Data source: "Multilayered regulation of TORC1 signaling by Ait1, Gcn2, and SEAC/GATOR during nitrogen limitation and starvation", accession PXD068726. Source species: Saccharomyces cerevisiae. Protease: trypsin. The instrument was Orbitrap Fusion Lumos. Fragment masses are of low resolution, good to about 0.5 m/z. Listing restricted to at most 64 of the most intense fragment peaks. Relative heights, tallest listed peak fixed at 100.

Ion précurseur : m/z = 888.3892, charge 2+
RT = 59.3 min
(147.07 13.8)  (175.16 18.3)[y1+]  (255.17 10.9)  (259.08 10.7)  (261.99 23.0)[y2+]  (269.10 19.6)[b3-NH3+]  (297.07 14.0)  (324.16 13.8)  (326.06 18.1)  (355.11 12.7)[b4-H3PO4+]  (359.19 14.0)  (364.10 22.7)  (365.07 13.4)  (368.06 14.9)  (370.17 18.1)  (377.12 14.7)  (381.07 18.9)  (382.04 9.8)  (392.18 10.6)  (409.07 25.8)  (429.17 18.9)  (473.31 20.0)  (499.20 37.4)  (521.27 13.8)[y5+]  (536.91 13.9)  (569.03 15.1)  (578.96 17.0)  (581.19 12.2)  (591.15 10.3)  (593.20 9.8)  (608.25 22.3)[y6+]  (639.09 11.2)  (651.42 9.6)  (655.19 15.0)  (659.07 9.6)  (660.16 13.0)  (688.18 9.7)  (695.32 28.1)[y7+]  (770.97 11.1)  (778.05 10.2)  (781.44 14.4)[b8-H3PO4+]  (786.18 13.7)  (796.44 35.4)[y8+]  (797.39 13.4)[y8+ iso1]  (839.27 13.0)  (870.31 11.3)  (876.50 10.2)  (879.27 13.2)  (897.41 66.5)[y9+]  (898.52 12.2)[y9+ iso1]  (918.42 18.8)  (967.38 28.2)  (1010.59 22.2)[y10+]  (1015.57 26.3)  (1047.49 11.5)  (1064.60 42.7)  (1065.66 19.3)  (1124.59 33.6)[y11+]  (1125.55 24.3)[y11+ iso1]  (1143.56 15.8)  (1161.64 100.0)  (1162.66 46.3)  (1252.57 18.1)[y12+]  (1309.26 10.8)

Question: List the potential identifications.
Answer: GNNS[+79.9663]AQNLTTSSSTASR (firm)

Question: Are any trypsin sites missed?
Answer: Count: 0.

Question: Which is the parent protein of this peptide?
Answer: Activator of SKN7 protein 10 (ASK10, P48361), residues 1067 to 1083.

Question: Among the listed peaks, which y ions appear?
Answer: y1, y2, y5, y6, y7, y8, y9, y10, y11 and y12.